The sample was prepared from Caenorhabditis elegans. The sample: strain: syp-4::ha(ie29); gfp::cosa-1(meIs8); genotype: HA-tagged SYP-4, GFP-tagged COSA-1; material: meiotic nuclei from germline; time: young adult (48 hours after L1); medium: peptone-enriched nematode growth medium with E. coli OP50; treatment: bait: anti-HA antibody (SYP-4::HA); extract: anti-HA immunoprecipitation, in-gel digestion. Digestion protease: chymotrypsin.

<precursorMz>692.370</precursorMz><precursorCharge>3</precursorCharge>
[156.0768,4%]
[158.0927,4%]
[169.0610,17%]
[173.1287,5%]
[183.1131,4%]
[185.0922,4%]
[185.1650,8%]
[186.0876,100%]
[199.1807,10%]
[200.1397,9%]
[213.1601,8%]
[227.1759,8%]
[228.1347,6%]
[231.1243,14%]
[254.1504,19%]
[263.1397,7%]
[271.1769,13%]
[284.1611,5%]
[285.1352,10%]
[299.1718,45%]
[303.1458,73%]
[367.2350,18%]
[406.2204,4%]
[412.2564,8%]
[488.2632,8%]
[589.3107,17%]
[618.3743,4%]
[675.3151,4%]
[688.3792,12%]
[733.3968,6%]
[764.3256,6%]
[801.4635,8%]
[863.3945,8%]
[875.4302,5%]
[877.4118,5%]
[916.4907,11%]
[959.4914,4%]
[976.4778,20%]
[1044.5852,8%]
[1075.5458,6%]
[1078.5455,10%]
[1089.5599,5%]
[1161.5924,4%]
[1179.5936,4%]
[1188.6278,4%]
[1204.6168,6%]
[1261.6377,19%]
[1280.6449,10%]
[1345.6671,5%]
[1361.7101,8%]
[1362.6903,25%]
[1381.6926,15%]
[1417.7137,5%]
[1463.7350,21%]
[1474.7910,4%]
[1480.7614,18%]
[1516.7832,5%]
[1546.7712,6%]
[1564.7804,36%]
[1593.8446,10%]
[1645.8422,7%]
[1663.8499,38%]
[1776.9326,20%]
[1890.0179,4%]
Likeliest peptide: ANIIVTTTGC[Carbamidomethyl]KDIVTGKHF
How sure: 99%
Share of listed intensity explained: 69%
Cleavages seen: 15 of 18
Protein: Adenosylhomocysteinase (ahcy-1, P27604)
Position in protein: 271-289
Species: Caenorhabditis elegans
Observed mass: 2074.088 Da
Order not fixed by the main ion series: A1-N2, G16-K17, H18-F19
Explained peaks: 158.09 = a2, 169.06 = b2-NH3, 185.17 = internal IV-CO, 186.09 = b2, 199.18 = internal II-CO, 200.14 = internal NI-CO, 213.16 = internal IV, 227.18 = internal II, 228.13 = internal NI, 271.18 = a3, 285.14 = y2-H2O, 299.17 = b3, 303.15 = y2, 412.26 = b4, 488.26 = y4, 589.31 = y5, 688.38 = y6, 801.46 = y7, 916.49 = y8, 1044.59 = y9, 1204.62 = y10, 1261.64 = y11, 1345.67 = y12-NH3, 1362.69 = y12, 1463.74 = y13, 1546.77 = y14-H2O, 1564.78 = y14, 1645.84 = y15-H2O, 1663.85 = y15, 1776.93 = y16, 1890.02 = y17